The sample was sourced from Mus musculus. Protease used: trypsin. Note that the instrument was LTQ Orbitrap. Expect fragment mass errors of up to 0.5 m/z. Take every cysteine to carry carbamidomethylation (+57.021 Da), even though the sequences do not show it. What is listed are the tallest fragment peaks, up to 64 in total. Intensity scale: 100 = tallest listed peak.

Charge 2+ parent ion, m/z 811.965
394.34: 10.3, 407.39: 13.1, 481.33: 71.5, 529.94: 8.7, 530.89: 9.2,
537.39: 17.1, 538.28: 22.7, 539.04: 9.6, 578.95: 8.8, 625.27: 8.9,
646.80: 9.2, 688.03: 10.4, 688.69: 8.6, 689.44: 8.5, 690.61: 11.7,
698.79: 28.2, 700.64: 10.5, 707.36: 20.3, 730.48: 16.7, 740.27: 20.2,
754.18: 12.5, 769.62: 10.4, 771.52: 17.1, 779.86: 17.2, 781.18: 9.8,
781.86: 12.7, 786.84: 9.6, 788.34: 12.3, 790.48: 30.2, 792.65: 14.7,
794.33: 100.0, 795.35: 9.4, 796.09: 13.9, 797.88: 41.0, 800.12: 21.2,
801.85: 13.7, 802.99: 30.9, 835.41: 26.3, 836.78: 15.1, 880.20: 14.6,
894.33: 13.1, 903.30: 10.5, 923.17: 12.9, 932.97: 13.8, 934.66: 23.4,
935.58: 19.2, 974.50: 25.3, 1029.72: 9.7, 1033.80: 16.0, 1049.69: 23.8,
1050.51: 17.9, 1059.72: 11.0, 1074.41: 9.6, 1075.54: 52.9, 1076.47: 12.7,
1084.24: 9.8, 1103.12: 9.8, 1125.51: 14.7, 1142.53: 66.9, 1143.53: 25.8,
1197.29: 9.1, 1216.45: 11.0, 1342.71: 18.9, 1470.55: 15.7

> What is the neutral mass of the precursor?
The expression (m/z − 1.00728) × 2 evaluates to 1621.915 Da.

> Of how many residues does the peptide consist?
Residues: 15.

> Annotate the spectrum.
394.34: y3 +LQK[Label:13C(6)] | 481.33: y4 +S | 707.36: y6 +LI | 835.41: y7 +Q | 934.66: y8 +V | 1033.80: y9 +V | 788.34: b8 | 1142.53: b11 +QLI | 1342.71: b13 +SL | 1125.51: b11-NH3 | 689.44: b7 or y6-H2O | 802.99: p-H2O^2+ | 1143.53: b11 isotope

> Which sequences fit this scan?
{"AFGENAVVQLISLQK[Label:13C(6)]": "99%"}

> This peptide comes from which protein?
von Willebrand factor A domain-containing protein 5A (Vwa5a, Q99KC8), residues 682 to 696.

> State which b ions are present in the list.
b8, b11 and b13.

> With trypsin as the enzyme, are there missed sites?
None.

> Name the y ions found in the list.
y3, y4, y6, y7, y8 and y9.